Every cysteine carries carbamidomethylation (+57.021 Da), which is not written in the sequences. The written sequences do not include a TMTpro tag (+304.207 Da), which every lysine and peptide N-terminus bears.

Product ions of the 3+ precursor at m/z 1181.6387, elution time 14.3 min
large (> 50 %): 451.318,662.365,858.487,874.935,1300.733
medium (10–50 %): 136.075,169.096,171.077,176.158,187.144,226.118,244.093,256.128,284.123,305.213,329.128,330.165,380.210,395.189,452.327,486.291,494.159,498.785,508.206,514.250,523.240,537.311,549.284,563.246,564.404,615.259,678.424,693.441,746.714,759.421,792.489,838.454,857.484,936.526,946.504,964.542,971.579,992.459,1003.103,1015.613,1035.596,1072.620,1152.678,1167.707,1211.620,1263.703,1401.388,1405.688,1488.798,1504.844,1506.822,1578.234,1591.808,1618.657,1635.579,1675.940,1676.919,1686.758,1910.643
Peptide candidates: {"EDLPVITIDPASPQSPESVDLVNEELK": "99%"}
Modified residues: only the fixed ones
Error: +1.2 ppm
Share of listed intensity explained: 48%
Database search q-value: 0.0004
Source protein: Sodium/hydrogen exchanger 1 (SLC9A1, P19634)
Observed mass: 3541.894 Da
Fragment matches: 169.096 internal PA, 226.118 internal PQ, 244.093 internal NE, 256.128 internal PAS, 284.123 internal DPA, 305.213 tag ion, 330.165 internal TID, 451.318 y1, 549.284 b2, 564.404 y2, 662.365 b3, 693.441 y3, 759.421 b4, 838.454 y12^2+, 858.487 b5, 936.526 y5, 971.579 b6, 1035.596 y6, 1072.620 b7, 1167.707 b8-H2O, 1263.703 y8, 1300.733 b9, 1488.798 y25-H2O^2+

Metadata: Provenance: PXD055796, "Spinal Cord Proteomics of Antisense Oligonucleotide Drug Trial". Origin (species): Homo sapiens. Sample details: run type: fraction series; material: spinal cord tissue; extract: high-pH reversed-phase peptide fraction; fraction: 57. The digesting enzyme was trypsin. Tandem mass spectra were obtained on Orbitrap Astral by means of HCD fragmentation.